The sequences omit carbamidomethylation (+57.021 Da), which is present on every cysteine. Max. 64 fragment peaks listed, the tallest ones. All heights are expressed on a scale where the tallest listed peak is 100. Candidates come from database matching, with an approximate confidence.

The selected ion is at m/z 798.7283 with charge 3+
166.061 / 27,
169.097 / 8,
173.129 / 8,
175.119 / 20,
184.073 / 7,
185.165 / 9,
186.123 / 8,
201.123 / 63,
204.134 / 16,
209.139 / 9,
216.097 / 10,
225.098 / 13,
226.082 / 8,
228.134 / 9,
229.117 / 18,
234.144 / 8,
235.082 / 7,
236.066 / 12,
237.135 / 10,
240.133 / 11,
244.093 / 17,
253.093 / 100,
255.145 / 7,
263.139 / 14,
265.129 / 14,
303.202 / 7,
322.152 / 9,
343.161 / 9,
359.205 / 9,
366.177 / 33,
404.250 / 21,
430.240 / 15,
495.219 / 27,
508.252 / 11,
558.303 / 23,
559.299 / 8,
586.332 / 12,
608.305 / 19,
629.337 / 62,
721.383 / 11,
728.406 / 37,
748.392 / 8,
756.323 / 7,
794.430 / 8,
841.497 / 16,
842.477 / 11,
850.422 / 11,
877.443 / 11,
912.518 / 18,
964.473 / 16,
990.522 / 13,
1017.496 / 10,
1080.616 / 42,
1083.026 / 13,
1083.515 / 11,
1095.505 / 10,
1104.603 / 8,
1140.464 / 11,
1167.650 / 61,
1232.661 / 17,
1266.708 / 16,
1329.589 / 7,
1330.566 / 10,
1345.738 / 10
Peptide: DLNEGYDPSHVSPAALVAQASPR (confidence 0.99)
PTMs: none
Precursor mass error: +0.8 ppm
Explained intensity: 51%
Order not fixed by the main ion series: D1-L2, E4-D7, P8-H10, P13-A14, S21-P22
Fragment assignments: {"201.123": "a2", "629.337": "y6", "1167.650": "y12", "1080.616": "y11", "728.406": "y7", "558.303": "y5", "175.119": "y1", "229.117": "b2", "912.518": "y9", "244.093": "internal NE", "1266.708": "y13", "841.497": "y8", "430.240": "y4", "225.098": "internal SH", "240.133": "internal PAA", "1083.515": "y21++", "508.252": "internal PSHVS", "237.135": "internal HV", "216.097": "internal NE-CO", "1017.496": "y20-H2O++", "359.205": "y3", "343.161": "b3", "322.152": "internal PSH", "228.134": "internal LN", "209.139": "internal HV-CO", "226.082": "internal NE-H2O", "169.097": "internal PA", "794.430": "y16++", "255.145": "y2-NH3"}

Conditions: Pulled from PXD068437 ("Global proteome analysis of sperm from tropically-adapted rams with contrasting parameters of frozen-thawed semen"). Species: Ovis aries. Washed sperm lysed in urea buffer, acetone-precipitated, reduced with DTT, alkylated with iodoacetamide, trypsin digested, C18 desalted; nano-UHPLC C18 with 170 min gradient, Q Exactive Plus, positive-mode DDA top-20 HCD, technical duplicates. Sample conditions: strain: hair sheep. enzyme=trypsin. The spectra were recorded on Q Exactive Plus.